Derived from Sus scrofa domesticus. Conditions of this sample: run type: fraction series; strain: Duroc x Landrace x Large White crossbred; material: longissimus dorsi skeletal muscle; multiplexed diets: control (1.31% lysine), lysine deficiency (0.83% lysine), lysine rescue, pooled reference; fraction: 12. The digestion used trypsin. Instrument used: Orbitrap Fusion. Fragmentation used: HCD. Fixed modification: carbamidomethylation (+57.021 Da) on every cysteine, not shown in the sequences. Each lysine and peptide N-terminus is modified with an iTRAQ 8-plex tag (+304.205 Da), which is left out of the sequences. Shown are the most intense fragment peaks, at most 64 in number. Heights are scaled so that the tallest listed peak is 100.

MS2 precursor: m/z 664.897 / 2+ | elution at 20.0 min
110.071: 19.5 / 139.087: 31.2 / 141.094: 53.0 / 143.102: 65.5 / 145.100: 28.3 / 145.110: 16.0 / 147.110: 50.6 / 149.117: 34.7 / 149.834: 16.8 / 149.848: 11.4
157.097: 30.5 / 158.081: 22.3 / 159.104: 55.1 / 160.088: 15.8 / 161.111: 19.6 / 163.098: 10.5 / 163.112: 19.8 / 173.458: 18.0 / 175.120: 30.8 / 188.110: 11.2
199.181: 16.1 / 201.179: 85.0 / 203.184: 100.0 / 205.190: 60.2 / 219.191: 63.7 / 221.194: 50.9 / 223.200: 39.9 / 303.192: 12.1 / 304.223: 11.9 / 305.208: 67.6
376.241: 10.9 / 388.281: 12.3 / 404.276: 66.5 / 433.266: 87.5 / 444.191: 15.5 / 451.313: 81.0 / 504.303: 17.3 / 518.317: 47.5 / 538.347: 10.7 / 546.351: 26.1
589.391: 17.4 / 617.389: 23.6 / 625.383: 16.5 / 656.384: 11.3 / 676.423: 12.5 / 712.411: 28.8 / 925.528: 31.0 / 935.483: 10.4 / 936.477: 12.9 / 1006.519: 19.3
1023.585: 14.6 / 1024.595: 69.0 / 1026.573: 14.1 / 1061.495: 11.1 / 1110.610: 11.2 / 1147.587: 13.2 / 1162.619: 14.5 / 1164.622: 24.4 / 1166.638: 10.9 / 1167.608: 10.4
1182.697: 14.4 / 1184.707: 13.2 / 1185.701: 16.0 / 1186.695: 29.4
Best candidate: VNVSSSK (99%)
Mods: only the fixed ones
Molecular formula: C43[13C]14H101N15[15N]2O18
Explained intensity: 18%
Cleavages seen: 6 of 6
Measured neutral mass: 1327.779 Da
Order not shown by the fragments: none
Marked peaks: 451.313 y(1), 404.276 b(1), 518.317 b(2), 925.528 y(6), 712.411 y(4), 617.389 b(3), 589.391 a(3), 625.383 y(3), 656.384 precursor-NH3^2+, 538.347 y(2)